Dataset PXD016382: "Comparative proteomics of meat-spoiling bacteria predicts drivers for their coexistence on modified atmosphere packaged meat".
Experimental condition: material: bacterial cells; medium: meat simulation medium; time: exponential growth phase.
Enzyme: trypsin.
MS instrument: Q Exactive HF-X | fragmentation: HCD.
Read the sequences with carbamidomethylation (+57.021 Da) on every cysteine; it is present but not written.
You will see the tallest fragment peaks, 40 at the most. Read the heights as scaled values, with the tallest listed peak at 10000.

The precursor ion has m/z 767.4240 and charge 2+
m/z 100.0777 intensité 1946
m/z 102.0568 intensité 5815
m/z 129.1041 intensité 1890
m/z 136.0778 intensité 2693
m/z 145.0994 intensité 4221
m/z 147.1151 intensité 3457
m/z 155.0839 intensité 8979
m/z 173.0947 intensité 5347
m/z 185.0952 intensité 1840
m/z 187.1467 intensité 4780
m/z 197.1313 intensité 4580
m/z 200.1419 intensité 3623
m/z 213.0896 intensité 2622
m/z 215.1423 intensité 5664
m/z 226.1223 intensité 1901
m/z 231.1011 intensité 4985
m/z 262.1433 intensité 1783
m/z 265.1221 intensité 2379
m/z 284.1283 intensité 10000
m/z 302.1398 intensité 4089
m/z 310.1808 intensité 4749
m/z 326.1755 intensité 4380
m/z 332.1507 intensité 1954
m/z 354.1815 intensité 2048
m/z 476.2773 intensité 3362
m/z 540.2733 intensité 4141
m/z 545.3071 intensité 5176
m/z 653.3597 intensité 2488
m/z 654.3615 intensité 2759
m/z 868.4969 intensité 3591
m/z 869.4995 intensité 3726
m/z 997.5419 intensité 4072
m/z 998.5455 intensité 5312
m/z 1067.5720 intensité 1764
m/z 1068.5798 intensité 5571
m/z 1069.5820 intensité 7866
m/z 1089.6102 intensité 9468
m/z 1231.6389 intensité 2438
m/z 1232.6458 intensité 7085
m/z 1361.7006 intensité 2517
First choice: LTETPQQFITLDK - 0.90
Modified residues: none
Chemical formula: C69H112N16O23
Monoisotopic mass: 1532.8086 Da
Matched intensity: 33%
Neutral mass: 1532.833 Da
Stretches of unproven order: L1-T2, E3-T4, P5-I9, T10-L11
Ion assignments: E immonium (102.0568), y1-H2O (129.1041), y1 (147.1151), a2 (187.1467), b2-H2O (197.1313), b2 (215.1423), y2 (262.1433), b3-H2O (326.1755), int. TET (332.1507), int. PQQ (354.1815), y4 (476.2773), y9 2+ (545.3071), y9 (1089.6102)
Further peaks fit a co-eluting peptide: ATEYAETLLTEYK [z=2] - b2 (173.0947), b3 (302.1398), y2 (310.1808), y4 (540.2733), y5 (653.3597), y9 (1067.5720)